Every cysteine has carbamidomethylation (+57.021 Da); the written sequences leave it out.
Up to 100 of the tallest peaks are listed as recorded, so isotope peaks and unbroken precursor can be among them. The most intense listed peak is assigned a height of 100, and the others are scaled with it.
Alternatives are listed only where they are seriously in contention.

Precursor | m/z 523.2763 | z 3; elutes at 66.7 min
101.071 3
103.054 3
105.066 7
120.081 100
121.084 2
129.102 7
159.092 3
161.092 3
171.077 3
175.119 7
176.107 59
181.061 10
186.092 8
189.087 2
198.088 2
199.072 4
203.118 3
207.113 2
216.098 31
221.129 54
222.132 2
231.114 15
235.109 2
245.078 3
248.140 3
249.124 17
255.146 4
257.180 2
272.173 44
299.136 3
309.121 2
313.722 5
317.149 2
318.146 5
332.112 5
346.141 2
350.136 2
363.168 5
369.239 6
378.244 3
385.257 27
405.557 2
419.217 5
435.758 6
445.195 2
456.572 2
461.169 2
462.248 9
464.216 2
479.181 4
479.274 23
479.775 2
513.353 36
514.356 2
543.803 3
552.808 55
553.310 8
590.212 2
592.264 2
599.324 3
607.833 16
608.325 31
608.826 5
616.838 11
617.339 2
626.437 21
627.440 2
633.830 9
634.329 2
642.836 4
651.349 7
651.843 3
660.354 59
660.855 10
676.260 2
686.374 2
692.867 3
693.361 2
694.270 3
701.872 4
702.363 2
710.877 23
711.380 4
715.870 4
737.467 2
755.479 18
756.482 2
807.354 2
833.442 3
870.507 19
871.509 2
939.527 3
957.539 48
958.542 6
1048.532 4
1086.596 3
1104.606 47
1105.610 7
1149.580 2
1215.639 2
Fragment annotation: 175.12 -> y1, 272.17 -> y2, 385.26 -> y3, 513.35 -> y4, 257.18 -> y4^2, 626.44 -> y5, 313.72 -> y5^2, 755.48 -> y6, 378.24 -> y6^2, 870.51 -> y7, 435.76 -> y7^2, 957.54 -> y8, 479.27 -> y8^2, 1104.61 -> y9, 552.81 -> y9^2, 616.84 -> y10^2, 660.35 -> y11^2, 710.88 -> y12^2, 249.12 -> b2, 464.22 -> b4, 255.15 -> y2-17, 737.47 -> y6-18, 369.24 -> y6-18^2, 939.53 -> y8-18, 1086.60 -> y9-18, 543.80 -> y9-18^2, 1215.64 -> y10-17, 607.83 -> y10-18^2, 608.33 -> y10-17^2, 651.35 -> y11-18^2, 701.87 -> y12-18^2, 702.36 -> y12-17^2, 231.11 -> b2-18, 318.15 -> b3-18, 221.13 -> a2, 161.09 -> TS-28 internal, 171.08 -> TS-18 internal, 189.09 -> TS internal, 198.09 -> SQ-18 internal, 207.11 -> FS-28 internal, 216.10 -> SQ internal, 235.11 -> FS internal, 245.08 -> DE internal, 299.14 -> TSQ-18 internal, 317.15 -> TSQ internal, 332.11 -> SDE internal, 350.14 -> FSD internal, 363.17 -> SQF internal, 445.20 -> SDEI internal, 479.18 -> FSDE internal, 101.07 -> imm Q, 120.08 -> imm F, 121.08 -> imm F iso1, 222.13 -> a2 iso1, 479.78 -> y8^2 iso1, 514.36 -> y4 iso1, 553.31 -> y9^2 iso1, 608.83 -> y10-17^2 iso1, 617.34 -> y10^2 iso1, 627.44 -> y5 iso1, 660.86 -> y11^2 iso1, 711.38 -> y12^2 iso1, 756.48 -> y6 iso1, 871.51 -> y7 iso1, 958.54 -> y8 iso1, 1105.61 -> y9 iso1
Proposed sequence: FTSQFSDEIKIPR
Match probability: 0.99
Runners-up: none
Elemental formula: C71H110N18O22
Theoretical neutral mass: 1566.8042 Da
Intensity explained: 83%
Backbone bonds with an ion: 12 of 12
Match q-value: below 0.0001
Protein match: Chalcone isomerase domain-containing protein (KIW84_032202, A0A9D4XV48)
Protein's organism: Pisum sativum
Neutral mass: 1566.807 Da
Residues whose order the peaks leave open: none

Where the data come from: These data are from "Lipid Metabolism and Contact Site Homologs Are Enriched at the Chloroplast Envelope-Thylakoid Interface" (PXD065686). The origin of the sample is Lathyrus oleraceus. Proteins were subjected to digestion with trypsin. Acquired on Orbitrap Eclipse.